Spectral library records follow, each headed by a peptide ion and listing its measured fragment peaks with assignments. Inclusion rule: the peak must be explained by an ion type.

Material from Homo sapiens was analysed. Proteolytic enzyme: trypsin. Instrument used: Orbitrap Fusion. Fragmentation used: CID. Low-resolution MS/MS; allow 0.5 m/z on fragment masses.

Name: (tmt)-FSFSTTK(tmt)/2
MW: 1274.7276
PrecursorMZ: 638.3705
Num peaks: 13
349.29 4 a1
376.35 100 y1
464.28 7 b2
477.39 5 y2
560.29 2 y3-H2O
578.32 6 y3
583.33 4 a3
611.54 13 b3
629.47 14 precursor-H2O²⁺
665.38 11 y4
698.35 5 b4
812.32 8 y5
899.28 20 y6
Probability correct: 0.99

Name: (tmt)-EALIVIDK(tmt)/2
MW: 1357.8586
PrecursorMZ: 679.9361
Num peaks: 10
359.25 22 b1
376.28 100 y1
430.27 16 b2
491.31 16 y2
543.33 37 b3
656.39 45 b4
671.04 46 precursor-H2O²⁺
703.45 76 y4
755.37 34 b5
868.58 19 b6
Probability correct: 0.99